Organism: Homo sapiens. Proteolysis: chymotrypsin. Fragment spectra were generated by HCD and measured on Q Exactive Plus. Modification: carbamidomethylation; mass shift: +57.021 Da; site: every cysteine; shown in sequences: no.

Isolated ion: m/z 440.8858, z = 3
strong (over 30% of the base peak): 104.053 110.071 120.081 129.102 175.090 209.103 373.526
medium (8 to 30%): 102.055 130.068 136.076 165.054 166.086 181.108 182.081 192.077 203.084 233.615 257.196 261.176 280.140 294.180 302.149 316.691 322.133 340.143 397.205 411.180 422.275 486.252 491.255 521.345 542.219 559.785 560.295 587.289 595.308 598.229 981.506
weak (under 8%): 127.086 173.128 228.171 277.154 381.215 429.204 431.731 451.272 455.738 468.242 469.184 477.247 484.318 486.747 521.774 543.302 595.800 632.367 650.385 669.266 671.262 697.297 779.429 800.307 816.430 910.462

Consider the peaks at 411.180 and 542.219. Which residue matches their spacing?
The spacing of 131.039 matches methionine (M), whose residue mass is 131.040.

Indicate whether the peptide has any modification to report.
None to report.

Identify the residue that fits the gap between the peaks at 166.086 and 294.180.
For a gap of 128.094, the match is lysine (K), with residue mass 128.095.

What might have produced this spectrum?
MAHAMEEVKKF
Conf.: 0.99
Close rivals: none found

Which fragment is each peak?
y(1) +F (166.086), y(2) +K (294.180), y(3) +K (422.275), y(4) +V (521.345), y(4)²⁺ (261.176), y(5) +E (650.385), y(6) +E (779.429), y(7) +M (910.462), y(7)²⁺ (455.738), y(8) +A (981.506), y(8)²⁺ (491.255), y(9)²⁺ +H (559.785), y(9)³⁺ (373.526), y(10)²⁺ +A (595.308), y(10)³⁺ (397.205), b(2) +MA (203.084), b(3) +H (340.143), b(4) +A (411.180), b(5) +M (542.219), b(6) +E (671.262), b(7) +E (800.307), y(2)-NH3 (277.154), y(5)-H2O²⁺ (316.691), y(6)-H2O²⁺ (381.215), b(3)-H2O (322.133), a(2) (175.090), int. AH-CO (181.108), int. AH (209.103), int. VK (228.171), int. KK (257.196), int. AHA (280.140), int. HAME (469.184), int. EEVK (486.252), imm. E (102.055), imm. M (104.053), imm. H (110.071), imm. F (120.081)